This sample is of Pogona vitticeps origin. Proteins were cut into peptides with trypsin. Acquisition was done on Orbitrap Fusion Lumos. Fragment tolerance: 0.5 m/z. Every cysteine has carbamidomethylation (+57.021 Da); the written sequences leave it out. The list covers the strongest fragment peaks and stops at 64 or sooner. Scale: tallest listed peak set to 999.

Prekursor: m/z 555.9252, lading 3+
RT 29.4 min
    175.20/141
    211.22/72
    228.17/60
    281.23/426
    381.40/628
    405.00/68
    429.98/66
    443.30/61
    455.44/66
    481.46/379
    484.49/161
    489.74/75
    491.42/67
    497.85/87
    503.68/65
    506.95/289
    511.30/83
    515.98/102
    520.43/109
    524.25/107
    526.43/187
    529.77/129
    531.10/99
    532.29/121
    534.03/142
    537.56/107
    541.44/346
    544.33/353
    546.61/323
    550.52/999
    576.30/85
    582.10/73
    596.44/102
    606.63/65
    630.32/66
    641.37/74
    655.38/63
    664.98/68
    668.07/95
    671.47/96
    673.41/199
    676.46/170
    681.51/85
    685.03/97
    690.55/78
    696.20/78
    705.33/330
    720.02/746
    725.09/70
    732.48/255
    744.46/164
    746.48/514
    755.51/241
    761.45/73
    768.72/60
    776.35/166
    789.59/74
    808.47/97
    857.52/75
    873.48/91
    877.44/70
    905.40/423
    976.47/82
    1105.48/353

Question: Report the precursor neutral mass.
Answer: A neutral mass of 1664.754 Da follows from (m/z − 1.00728) × 3.

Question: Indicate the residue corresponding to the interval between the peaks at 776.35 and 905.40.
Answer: The gap amounts to 129.05; the matching residue is glutamate (E) at residue mass 129.04.

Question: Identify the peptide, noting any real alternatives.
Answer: ARSCTEAEAETRER - secure

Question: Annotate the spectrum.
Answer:
175.20,y1
281.23,y4(2+)
761.45,y6
381.40,y6(2+)
481.46,y8(2+)
596.44,y10(2+)
676.46,y11(2+)
720.02,y12(2+)
532.29,y13(3+)
228.17,b2
576.30,b5
705.33,b6
776.35,b7
905.40,b8
976.47,b9
1105.48,b10
746.48,b13(2+)
443.30,y3-17
744.46,y6-17
211.22,b2-17
544.33,b10-18(2+) or y4-17

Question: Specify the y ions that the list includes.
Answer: y1, y4, y6, y8, y10, y11, y12 and y13.